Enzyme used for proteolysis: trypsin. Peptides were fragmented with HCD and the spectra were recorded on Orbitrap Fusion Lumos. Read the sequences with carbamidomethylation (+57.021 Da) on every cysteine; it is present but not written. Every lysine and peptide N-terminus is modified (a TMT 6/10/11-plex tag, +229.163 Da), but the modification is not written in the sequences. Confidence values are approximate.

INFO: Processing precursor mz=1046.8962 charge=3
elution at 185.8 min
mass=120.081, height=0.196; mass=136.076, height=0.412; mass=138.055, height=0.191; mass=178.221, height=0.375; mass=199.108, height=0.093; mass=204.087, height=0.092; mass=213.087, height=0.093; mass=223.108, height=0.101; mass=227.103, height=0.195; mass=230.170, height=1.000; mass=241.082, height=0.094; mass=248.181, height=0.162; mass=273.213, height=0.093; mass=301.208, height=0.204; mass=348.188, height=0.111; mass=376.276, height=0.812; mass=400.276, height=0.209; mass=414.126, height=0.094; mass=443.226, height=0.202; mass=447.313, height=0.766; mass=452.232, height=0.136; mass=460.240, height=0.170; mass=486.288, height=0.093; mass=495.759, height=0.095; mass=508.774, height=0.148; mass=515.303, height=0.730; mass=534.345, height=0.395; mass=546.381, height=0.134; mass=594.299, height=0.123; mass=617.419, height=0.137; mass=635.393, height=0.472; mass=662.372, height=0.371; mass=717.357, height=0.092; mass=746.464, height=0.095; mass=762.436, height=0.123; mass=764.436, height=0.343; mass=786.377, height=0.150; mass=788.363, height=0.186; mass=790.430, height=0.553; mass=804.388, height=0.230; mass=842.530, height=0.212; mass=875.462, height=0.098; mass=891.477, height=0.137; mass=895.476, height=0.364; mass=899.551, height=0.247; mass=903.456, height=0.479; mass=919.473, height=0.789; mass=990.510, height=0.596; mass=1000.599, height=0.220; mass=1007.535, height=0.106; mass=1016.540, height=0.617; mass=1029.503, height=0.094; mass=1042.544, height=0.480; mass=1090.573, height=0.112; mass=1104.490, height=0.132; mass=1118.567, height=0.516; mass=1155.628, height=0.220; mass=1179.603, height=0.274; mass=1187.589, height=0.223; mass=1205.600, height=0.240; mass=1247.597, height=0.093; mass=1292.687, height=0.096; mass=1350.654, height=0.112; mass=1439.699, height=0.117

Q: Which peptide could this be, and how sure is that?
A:
#1 QGAACSVLYLTSVETESLTGPQAVAK (very high, 99%)

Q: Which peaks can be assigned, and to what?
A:
| m/z | ion |
|---|---|
| 230.170 | cleaved tag |
| 376.276 | y1 |
| 447.313 | y2 |
| 1016.540 | b8 |
| 903.456 | b7 |
| 136.076 | Y immonium |
| 1179.603 | b9 |
| 899.551 | y7 |
| 804.388 | b6 |
| 1000.599 | y8 |
| 842.530 | y6 |
| 786.377 | b6-H2O |
| 617.419 | y4 |
| 546.381 | y3 |
| 875.462 | a7 |
| 1292.687 | b10 |
| 486.288 | b3 |
| 717.357 | b5 |
Further peaks fit a co-eluting peptide: AVDFQEAQSYADDNSLLFMETSAK/3 at m/z 1046.85, with b2 400.276, b3 515.303, y3 534.345, y4 635.393, b4 662.372, y5 764.436, b5 790.430, y6 895.476, b6 919.473, b7 990.510, y7 1042.544, b8 1118.567, y8 1155.628, b9 1205.600, b11 1439.699